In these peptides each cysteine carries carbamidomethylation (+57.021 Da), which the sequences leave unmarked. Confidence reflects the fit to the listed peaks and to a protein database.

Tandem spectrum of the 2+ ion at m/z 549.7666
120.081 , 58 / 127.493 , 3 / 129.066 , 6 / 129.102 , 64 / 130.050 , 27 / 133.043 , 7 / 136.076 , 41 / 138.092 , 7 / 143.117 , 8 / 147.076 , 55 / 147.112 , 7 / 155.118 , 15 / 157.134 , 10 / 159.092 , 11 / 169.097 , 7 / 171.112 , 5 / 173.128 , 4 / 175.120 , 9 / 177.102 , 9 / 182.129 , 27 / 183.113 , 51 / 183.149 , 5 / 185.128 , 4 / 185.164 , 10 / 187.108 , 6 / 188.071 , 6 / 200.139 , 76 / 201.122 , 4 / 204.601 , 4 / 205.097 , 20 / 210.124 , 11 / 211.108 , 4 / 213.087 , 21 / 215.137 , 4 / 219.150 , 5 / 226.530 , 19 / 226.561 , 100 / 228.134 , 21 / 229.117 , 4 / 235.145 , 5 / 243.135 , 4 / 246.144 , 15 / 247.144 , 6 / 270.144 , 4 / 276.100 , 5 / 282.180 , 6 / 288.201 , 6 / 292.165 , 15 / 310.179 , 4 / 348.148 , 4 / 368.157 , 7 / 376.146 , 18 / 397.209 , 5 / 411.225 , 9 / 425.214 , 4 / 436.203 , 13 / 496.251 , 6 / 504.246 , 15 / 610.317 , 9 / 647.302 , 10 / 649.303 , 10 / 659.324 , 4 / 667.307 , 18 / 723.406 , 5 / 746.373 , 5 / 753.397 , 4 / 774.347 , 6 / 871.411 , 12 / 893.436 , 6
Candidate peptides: {"QVPDYKYW": "90%"}
Formula: C54H71N11O14
Calculated mass: 1097.5182 Da
Error: +0.4 ppm
Bonds covered: 6 of 7
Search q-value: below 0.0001
Taxon: Fervidobacterium pennivorans
Measured neutral mass: 1097.519 Da
Termini: one end was not made by the enzyme
Marked peaks:
a2 200.139
Y immonium 136.076
b2 228.134
y1 205.097
PDYKY internal 667.307
PDYK internal 504.246
y6(2+) 436.203
y6 871.411
b2-H2O 210.124
W immonium 159.092
y2 368.157
y3 496.251
y5 774.347
y4 659.324
b2-NH3 211.108

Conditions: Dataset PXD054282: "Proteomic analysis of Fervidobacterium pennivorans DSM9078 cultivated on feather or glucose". The biological source of the sample is Fervidobacterium pennivorans DSM 9078. The peptides result from digestion with trypsin. Instrument for these spectra: Orbitrap Exploris 480.